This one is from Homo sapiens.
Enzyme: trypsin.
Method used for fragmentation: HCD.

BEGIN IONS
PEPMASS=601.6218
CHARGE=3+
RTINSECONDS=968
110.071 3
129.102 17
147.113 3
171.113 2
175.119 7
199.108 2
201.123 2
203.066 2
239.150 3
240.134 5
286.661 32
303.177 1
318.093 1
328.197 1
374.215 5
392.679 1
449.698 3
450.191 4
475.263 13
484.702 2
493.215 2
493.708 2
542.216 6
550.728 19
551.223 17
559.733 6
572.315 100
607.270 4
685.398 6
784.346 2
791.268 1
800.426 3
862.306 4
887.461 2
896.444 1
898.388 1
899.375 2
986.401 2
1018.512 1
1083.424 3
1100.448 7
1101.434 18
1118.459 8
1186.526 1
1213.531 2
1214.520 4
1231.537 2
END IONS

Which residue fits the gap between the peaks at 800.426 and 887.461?
Gap 87.035: serine (S), residue mass 87.032.

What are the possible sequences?
QKAKDDDDSDIPTAQR
Estimated confidence: confident, 99%

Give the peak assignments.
[(175.119, "y1"), (303.177, "y2"), (374.215, "y3"), (475.263, "y4"), (572.315, "y5"), (286.661, "y5++"), (685.398, "y6"), (800.426, "y7"), (887.461, "y8"), (328.197, "b3"), (1118.459, "b10"), (559.733, "b10++"), (1231.537, "b11"), (239.150, "b2-H2O"), (240.134, "b2-NH3"), (784.346, "b7-NH3"), (392.679, "b7-NH3++"), (898.388, "b8-H2O"), (899.375, "b8-NH3"), (449.698, "b8-H2O++"), (450.191, "b8-NH3++"), (986.401, "b9-NH3"), (493.215, "b9-H2O++"), (493.708, "b9-NH3++"), (1100.448, "b10-H2O"), (1101.434, "b10-NH3"), (550.728, "b10-H2O++"), (551.223, "b10-NH3++"), (1213.531, "b11-H2O"), (1214.520, "b11-NH3"), (607.270, "b11-H2O++"), (171.113, "int(PT-CO)"), (199.108, "int(PT)"), (203.066, "int(DS)"), (318.093, "int(DDS)")]